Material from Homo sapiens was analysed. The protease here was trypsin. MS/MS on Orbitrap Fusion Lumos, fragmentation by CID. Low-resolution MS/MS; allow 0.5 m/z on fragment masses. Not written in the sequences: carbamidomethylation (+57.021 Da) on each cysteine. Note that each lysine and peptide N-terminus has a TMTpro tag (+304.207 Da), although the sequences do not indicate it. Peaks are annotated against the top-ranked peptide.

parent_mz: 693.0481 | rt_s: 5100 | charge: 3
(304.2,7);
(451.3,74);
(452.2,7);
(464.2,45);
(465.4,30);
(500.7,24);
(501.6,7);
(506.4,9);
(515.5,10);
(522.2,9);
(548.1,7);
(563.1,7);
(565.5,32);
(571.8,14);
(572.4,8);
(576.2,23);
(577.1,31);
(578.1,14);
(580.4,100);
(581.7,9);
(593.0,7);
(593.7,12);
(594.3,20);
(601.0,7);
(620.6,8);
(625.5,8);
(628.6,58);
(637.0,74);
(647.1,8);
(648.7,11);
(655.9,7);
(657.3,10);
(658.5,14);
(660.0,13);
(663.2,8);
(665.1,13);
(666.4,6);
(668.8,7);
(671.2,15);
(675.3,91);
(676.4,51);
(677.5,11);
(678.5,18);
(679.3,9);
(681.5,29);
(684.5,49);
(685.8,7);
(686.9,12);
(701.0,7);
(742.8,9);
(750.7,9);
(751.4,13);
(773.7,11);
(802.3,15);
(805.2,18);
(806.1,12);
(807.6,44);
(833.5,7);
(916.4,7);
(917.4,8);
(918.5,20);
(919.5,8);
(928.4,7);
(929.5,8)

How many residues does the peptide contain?
The peptide has 15 residues.

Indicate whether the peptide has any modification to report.
Negative.

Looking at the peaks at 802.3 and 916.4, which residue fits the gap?
A residue mass of 114.0, that of asparagine (N), matches the observed gap of 114.1.

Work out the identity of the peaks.
y2 (304.2) | y3 (464.2) | b3 (576.2) | y4 (577.1) | y4 M+1 (578.1) | b8++ (580.4) | b9++ (637.0) | b10-H2O++ (684.5) | y12++ or b11++ (751.4) | b5 (802.3) | y6 (805.2) | y6 M+1 (806.1) | b12++ (807.6) | b6 (916.4) | y7 (918.5) | y7 M+1 (919.5)

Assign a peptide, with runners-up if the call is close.
- TGIILNNELLDLCER 0.99

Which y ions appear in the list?
y2, y3, y4, y6 and y7.

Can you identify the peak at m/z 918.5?
The ion observed at m/z 918.5 is y7. It represents the last 7 residues (LLDLCER), charge 1+.